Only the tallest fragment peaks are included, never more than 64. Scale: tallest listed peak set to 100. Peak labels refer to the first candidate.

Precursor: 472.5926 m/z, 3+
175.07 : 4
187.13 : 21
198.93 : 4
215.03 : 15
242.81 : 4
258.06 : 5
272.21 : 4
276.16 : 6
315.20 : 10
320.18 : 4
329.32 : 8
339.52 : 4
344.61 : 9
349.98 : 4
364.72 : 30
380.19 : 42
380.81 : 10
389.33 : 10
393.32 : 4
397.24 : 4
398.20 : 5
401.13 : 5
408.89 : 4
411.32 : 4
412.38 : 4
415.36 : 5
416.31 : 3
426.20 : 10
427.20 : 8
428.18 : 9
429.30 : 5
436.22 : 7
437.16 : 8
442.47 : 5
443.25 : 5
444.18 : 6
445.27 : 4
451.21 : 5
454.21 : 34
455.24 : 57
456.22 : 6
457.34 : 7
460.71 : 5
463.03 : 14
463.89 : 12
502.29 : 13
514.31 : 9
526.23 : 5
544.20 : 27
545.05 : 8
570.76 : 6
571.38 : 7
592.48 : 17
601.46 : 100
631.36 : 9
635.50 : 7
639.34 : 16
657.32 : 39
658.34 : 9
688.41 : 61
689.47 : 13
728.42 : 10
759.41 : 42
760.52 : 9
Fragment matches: 601.46 is y11++, 688.41 is y6, 759.41 is y7, 380.19 is y7++, 657.32 is b6, 364.72 is b7++, 544.20 is b5, 187.13 is a2, 592.48 is y11-H2O++, 639.34 is b6-H2O, 215.03 is b2, 689.47 is y6 iso1, 502.29 is y4, 389.33 is y3, 728.42 is b7, 514.31 is b10++, 658.34 is b6 iso1, 760.52 is y7 iso1, 344.61 is y6++, 631.36 is y5, 276.16 is y2, 570.76 is b11++, 526.23 is b5-H2O, 443.25 is b4
Leading candidate: DVLDTLAGELLEK
Chance of being right: 0.99
Lower-ranked matches: -
Monoisotopic mass: 1414.7555 Da
Precursor error: +0.3 ppm
Matched intensity: 62%
Bond coverage: 9 of 12
Source protein: ATP-dependent zinc metalloprotease FtsH (ftsH, P9WQN3)
Protein's organism: Mycobacterium tuberculosis
Neutral mass: 1414.756 Da
Order taken from the database: D1-V2, L3-D4, E12-K13

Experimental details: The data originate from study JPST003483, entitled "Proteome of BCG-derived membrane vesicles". In terms of species, the sample is from Mycobacterium tuberculosis variant bovis BCG. The sample: strain: BCG; material: membrane vesicles; extract: SDS-PAGE in-gel tryptic digest. Protease for the digest: trypsin. What were the spectra measured on? LTQ Orbitrap Velos Pro. Fragment tolerance: 0.5 m/z.